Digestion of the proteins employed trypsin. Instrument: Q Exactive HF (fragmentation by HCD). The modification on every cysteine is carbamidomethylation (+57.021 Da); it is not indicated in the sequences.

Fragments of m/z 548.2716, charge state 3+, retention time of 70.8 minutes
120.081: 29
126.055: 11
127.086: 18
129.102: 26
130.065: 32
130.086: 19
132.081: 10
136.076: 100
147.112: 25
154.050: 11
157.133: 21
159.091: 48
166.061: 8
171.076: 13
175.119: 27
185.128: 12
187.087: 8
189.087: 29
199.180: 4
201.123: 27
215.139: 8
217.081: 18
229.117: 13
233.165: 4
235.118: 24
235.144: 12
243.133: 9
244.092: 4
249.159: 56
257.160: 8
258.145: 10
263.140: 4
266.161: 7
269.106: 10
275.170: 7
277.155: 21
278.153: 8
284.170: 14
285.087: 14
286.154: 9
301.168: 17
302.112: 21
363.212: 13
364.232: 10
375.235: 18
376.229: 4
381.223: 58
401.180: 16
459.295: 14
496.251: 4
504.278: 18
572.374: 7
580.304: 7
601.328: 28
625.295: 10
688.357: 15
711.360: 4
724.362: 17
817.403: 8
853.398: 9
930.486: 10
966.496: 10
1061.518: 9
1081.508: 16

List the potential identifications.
{"LYVWDLEVEDPHK": "99%"}

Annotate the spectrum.
| m/z | ion |
|---|---|
| 136.076 | imm Y |
| 381.223 | y3 |
| 249.159 | a2 |
| 159.091 | imm W |
| 129.102 | y1-H2O |
| 147.112 | y1 |
| 277.155 | b2 |
| 130.086 | y1-NH3 |
| 724.362 | y6 |
| 1081.508 | y9 |
| 401.180 | internal VWD |
| 284.170 | y2 |
| 363.212 | y3-H2O |
| 625.295 | y5 |
| 966.496 | y8 |
| 853.398 | y7 |
| 266.161 | y2-H2O |
| 496.251 | y4 |
| 376.229 | b3 |

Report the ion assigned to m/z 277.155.
m/z 277.155 corresponds to b2, i.e. the first 2 residues (LY), charge 1+.

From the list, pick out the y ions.
y1, y2, y3, y4, y5, y6, y7, y8 and y9.

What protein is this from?
Polycomb protein EED (Eed, Q921E6), residues 386 to 398.

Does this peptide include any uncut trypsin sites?
No.